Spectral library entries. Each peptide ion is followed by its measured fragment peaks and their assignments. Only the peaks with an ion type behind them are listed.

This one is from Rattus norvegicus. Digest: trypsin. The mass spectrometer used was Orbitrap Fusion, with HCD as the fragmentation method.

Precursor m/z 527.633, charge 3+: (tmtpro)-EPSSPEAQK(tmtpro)
(157.098,5) "int PS-CO"
(167.082,5) "int PS-H2O"
(185.092,7) "int PS"
(199.108,35) "int PE-CO"
(200.103,4) "int AQ"
(227.103,44) "int PE"
(281.680,7) "y2-NH3++"
(298.140,11) "int PEA"
(305.215,27) "intact tag"
(314.135,5) "int SPE"
(406.263,14) "a1"
(434.258,100) "b1"
(438.760,3) "y5++"
(451.321,62) "y1"
(531.311,5) "b2"
(561.370,5) "y2-H2O"
(562.353,18) "y2-NH3"
(579.380,19) "y2"
(590.348,7) "a3"
(600.333,16) "b3-H2O"
(618.343,18) "b3"
(633.390,3) "y3-NH3"
(650.417,24) "y3"
(677.381,15) "a4"
(687.365,33) "b4-H2O"
(705.375,36) "b4"
(761.448,5) "y4-H2O"
(779.460,6) "y4"
(931.471,4) "b6"
How sure: 0.99

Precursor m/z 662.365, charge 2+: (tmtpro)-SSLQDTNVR
(158.093,20) "y1-NH3"
(175.119,100) "y1"
(216.098,14) "int TN"
(244.093,9) "int QD"
(257.161,10) "y2-NH3"
(274.188,9) "y2"
(305.215,25) "intact tag"
(315.166,3) "int TNV"
(329.183,3) "int SLQ"
(371.204,4) "y3-NH3"
(388.232,3) "y3"
(392.247,9) "b1"
(459.182,3) "int QDTN"
(479.279,9) "b2"
(489.279,86) "y4"
(592.365,17) "b3"
(604.305,3) "y5"
(720.422,4) "b4"
(835.447,14) "b5"
(845.449,3) "y7"
How sure: 0.99

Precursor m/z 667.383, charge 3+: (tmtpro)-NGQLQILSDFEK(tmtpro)
(120.081,28) "immonium F"
(186.088,3) "int GQ"
(199.181,4) "int IL-CO"
(201.124,3) "int LS"
(214.156,3) "int QL-CO"
(227.176,3) "int IL"
(242.150,17) "int QL"
(305.215,15) "intact tag"
(419.258,14) "b1"
(451.321,44) "y1"
(476.280,11) "b2"
(562.354,5) "y2-H2O"
(576.344,9) "a3"
(580.364,22) "y2"
(587.312,4) "b3-NH3"
(604.339,100) "b3"
(689.429,6) "a4"
(700.397,2) "b4-NH3"
(717.423,34) "b4"
(727.433,12) "y3"
(817.487,7) "a5"
(842.461,7) "y4"
(845.481,46) "b5"
(911.477,2) "y5-H2O"
(929.494,9) "y5"
(958.568,5) "b6"
(1042.575,4) "y6"
How sure: 0.99

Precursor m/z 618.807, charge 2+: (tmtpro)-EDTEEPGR
(158.093,22) "y1-NH3"
(175.119,49) "y1"
(305.215,4) "intact tag"
(312.167,42) "y3-NH3"
(329.194,100) "y3"
(434.258,5) "b1"
(440.226,6) "y4-H2O"
(458.236,15) "y4"
(549.285,17) "b2"
(688.327,42) "y6"
(779.375,14) "b4"
(803.353,16) "y7"
(908.417,18) "b5"
How sure: 0.98

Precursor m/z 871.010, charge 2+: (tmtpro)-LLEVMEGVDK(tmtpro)
(305.215,63) "intact tag"
(390.304,46) "a1"
(418.299,96) "b1"
(451.321,56) "y1"
(531.383,49) "b2"
(566.348,56) "y2"
(660.427,100) "b3"
(722.438,41) "y4"
(741.489,12) "b4-H2O"
(759.494,41) "b4"
(890.536,20) "b5"
(982.520,11) "y6"
How sure: 0.99

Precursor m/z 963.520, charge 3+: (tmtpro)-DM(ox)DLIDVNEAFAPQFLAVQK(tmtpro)
(120.081,25) "immonium F"
(169.098,5) "int AP"
(187.108,10) "int DV-CO"
(198.124,15) "int PQ-CO"
(214.119,6) "int VN"
(215.103,7) "int DV"
(226.083,12) "int NE-H2O"
(226.119,100) "int PQ"
(229.119,7) "int DL"
(244.093,35) "int NE"
(261.160,5) "int FL"
(276.135,5) "int QF"
(297.120,5) "int NEA-H2O"
(305.215,18) "intact tag"
(315.130,14) "int NEA"
(329.146,8) "int DVN"
(332.198,6) "int FLA"
(343.162,5) "int VNE"
(373.188,60) "int PQF"
(420.242,17) "b1"
(444.225,8) "int FAPQ"
(451.321,64) "y1"
(458.189,6) "int DVNE"
(486.272,14) "int PQFL"
(557.310,15) "int PQFLA"
(561.370,8) "y2-H2O"
(562.353,23) "y2-NH3"
(567.278,5) "b2"
(579.380,67) "y2"
(618.307,26) "b3-CH4SO"
(678.448,38) "y3"
(682.305,58) "b3"
(731.391,17) "b4-CH4SO"
(749.485,43) "y4"
(795.389,59) "b4"
(844.475,18) "b5-CH4SO"
(862.570,14) "y5"
(908.474,44) "b5"
(959.504,31) "b6-CH4SO"
(1009.639,11) "y6"
(1023.501,66) "b6"
(1058.572,10) "b7-CH4SO"
(1122.570,23) "b7"
(1172.616,6) "b8-CH4SO"
(1234.751,12) "y8"
(1236.613,5) "b8"
(1301.657,7) "b9-CH4SO"
(1365.652,5) "b9"
(1436.694,6) "b10"
How sure: 0.99